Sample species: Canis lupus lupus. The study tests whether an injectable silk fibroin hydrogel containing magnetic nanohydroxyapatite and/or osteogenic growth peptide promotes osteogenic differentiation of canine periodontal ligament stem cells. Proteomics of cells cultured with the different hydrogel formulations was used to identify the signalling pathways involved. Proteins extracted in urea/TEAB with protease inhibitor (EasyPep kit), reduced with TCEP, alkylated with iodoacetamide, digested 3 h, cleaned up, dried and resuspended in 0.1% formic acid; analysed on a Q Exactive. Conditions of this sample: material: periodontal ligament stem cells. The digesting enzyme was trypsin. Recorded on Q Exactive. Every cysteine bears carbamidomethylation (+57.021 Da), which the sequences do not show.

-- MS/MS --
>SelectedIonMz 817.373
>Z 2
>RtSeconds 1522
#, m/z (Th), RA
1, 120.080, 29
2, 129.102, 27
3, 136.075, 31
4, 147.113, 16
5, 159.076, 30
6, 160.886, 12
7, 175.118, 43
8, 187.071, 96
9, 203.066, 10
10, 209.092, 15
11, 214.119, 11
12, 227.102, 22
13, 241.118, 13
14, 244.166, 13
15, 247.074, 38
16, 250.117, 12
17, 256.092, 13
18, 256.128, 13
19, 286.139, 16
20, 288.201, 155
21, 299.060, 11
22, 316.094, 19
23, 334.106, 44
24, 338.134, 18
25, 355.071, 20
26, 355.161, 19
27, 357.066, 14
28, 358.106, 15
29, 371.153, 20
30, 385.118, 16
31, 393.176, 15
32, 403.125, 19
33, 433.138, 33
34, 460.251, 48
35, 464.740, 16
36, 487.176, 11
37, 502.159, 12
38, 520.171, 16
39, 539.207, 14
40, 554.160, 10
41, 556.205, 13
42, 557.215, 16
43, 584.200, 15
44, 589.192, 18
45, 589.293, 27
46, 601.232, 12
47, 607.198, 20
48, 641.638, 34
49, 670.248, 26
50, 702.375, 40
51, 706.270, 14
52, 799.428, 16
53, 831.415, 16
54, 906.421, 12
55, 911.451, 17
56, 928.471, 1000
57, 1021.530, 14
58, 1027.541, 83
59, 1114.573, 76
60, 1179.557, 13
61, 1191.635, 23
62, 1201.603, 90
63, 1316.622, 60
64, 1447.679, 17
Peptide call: GEMDSSVPELEGDLR
Chance of being right: 99%
Modified residues: none
Formula: C66H108N18O28S
Monoisotopic mass: 1632.7301 Da
Matched intensity: 78%
Bonds covered: 12 of 14
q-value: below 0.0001
Precursor neutral mass: 1632.731 Da
Explained peaks:
mz,ion
175.118,y1
288.201,y2
460.251,y4
589.293,y5
702.375,y6
831.415,y7
928.471,y8
464.740,y8++
1027.541,y9
1114.573,y10
1201.603,y11
1316.622,y12
1447.679,y13
187.071,b2
433.138,b4
520.171,b5
607.198,b6
706.270,b7
911.451,y8-NH3
502.159,b5-H2O
589.192,b6-H2O
159.076,a2
203.066,internal-DS
209.092,internal-PE-H2O
227.102,internal-PE
247.074,internal-MD
286.139,internal-GDL
316.094,internal-MDS-H2O
334.106,internal-MDS